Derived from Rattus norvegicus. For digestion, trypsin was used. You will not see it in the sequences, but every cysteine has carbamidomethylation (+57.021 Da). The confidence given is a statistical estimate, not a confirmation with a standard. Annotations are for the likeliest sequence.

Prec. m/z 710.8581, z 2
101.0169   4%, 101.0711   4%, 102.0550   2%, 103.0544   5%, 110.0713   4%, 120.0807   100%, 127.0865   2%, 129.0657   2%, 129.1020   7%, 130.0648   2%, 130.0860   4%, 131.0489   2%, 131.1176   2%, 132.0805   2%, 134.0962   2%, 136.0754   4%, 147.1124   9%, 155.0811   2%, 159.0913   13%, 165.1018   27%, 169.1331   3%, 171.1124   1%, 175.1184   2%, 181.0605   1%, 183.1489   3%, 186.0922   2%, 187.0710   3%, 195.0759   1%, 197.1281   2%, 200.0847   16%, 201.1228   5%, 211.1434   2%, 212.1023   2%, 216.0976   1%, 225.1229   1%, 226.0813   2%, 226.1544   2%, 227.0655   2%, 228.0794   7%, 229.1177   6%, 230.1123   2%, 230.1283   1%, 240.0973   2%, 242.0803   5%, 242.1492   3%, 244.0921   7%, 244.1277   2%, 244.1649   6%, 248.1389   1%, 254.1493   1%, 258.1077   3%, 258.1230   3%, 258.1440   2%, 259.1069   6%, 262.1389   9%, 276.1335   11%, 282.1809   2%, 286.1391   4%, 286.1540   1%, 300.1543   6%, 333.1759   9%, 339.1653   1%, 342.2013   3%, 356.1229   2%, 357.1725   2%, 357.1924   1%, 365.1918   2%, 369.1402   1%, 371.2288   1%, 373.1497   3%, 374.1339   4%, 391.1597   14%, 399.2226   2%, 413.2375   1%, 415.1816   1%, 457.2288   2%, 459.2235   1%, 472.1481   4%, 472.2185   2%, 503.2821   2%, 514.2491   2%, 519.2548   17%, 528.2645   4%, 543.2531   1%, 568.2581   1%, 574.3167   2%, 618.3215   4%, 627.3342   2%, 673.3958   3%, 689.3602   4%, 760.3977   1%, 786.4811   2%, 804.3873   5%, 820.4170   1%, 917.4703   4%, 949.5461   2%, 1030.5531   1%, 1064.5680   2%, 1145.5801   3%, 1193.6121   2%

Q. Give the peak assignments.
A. y1+ 147.1124, y2+ 262.1389, y3+ 333.1759, y4+ 519.2548, y5+ 618.3215, y6+ 689.3602, y7+ 804.3873, y8+ 917.4703, y9+ 1030.5531, y10+ 1145.5801, b2+ 276.1335, b3+ 391.1597, y1-H2O+ 129.1020, y1-NH3+ 130.0860, y2-H2O+ 244.1277, b2-H2O+ 258.1230, b2-NH3+ 259.1069, b3-H2O+ 373.1497, b3-NH3+ 374.1339, a2+ 248.1389, int. AV 171.1124, int. DA 187.0710, int. DL-CO 201.1228, int. QD-CO 216.0976, int. DL 229.1177, int. QD 244.0921, int. DAV 286.1391, int. VW 286.1540, int. LDA 300.1543, int. DLL 342.2013, int. AVW 357.1924, int. LDAV 399.2226, int. LLDA 413.2375, int. DLLD 457.2288, int. DAVW 472.2185, Imm-Q 101.0711, Imm-F 120.0807, Imm-W 159.0913

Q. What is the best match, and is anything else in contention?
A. FQDLLDAVWADK
Conf.: 0.99

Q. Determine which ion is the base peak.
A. That peak, m/z 120.0807, is Imm-F: the immonium ion of phenylalanine.

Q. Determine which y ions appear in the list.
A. y1, y2, y3, y4, y5, y6, y7, y8, y9 and y10.

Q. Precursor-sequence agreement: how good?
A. The error is -1.3 ppm, given a calculated m/z of 710.8590.

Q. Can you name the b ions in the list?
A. b2 and b3.